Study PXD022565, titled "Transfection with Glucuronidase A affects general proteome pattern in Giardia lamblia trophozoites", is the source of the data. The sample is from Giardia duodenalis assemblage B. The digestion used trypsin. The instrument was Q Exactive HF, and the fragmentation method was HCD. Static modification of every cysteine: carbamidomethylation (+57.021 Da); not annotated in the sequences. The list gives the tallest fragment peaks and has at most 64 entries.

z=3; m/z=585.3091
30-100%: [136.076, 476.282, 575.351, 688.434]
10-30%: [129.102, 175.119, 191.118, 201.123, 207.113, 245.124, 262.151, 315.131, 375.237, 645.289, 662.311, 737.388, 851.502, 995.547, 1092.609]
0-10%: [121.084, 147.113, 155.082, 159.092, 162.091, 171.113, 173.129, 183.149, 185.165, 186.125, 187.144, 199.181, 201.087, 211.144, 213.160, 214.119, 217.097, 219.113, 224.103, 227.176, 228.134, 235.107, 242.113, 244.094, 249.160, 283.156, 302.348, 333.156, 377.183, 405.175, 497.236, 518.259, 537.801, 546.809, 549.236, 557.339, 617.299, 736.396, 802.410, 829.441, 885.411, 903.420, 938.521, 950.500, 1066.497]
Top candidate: FSAENLPGSYIVTLSR (confidence 99%)
Mods: none; Chemical formula: C79H124N20O25; Precursor mass error: +0.5 ppm; Intensity explained: 76%; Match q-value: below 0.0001
Assignments: 136.076 -> imm(Y), 155.082 -> internal-PG, 173.129 -> internal-VT-28, 175.119 -> y1, 183.149 -> internal-LP-28, 185.165 -> internal-IV-28, 201.087 -> internal-AE, 201.123 -> internal-VT, 207.113 -> a2, 211.144 -> internal-LP, 213.160 -> internal-IV, 217.097 -> b2-18, 224.103 -> internal-PGS-18, 228.134 -> internal-NL, 235.107 -> b2, 242.113 -> internal-PGS, 244.094 -> internal-EN, 245.124 -> y2-17, 262.151 -> y2, 315.131 -> internal-AEN, 375.237 -> y3, 405.175 -> internal-PGSY, 476.282 -> y4, 518.259 -> internal-PGSYI, 537.801 -> y10-18^2, 546.809 -> y10^2, 549.236 -> b5, 557.339 -> y5-18, 575.351 -> y5, 645.289 -> b6-17, 662.311 -> b6, 688.434 -> y6, 851.502 -> y7, 885.411 -> b9-18, 903.420 -> b9, 938.521 -> y8, 995.547 -> y9, 1066.497 -> b10, 1092.609 -> y10